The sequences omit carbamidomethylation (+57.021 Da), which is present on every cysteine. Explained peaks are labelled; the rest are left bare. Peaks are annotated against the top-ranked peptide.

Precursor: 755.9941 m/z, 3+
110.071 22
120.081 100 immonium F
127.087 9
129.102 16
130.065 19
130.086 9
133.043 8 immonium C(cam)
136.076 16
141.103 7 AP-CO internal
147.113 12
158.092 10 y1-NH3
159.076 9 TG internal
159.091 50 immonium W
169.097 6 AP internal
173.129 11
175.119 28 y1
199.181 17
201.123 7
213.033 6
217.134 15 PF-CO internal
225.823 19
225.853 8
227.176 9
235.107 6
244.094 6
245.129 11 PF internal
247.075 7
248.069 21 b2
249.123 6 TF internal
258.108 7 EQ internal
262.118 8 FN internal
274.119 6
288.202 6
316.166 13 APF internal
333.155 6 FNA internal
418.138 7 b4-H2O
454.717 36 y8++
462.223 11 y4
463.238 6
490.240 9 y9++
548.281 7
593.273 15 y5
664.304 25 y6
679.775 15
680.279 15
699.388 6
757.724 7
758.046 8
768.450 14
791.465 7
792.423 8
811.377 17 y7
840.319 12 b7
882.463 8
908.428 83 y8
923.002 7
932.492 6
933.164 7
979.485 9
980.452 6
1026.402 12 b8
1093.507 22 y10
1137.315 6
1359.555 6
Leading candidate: SCSTFEQWFNAPFAMTGER
Match confidence: 0.99
Runners-up: nothing close
Elemental formula: C100H140N26O31S2
Calculated monoisotopic mass: 2264.9619 Da
Backbone bonds with an ion: 11 of 18
From protein: SWI/SNF-related matrix-associated actin-dependent regulator of chromatin subfamily A member 2 (SMARCA2, P51531)
Position in protein: 905-923
Organism: Homo sapiens
Stretches of unproven order: S1-C2, S3-Q7, T16-E18

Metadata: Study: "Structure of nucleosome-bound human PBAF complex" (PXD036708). This sample is of Homo sapiens origin. Experimental condition: strain: Expi293F; material: purified recombinant PBAF complex bound to acetylated nucleosome; treatment: DSS cross-linking with ADP-BeF3. Proteins were subjected to digestion with trypsin. Instrument: Q Exactive; fragmentation: HCD.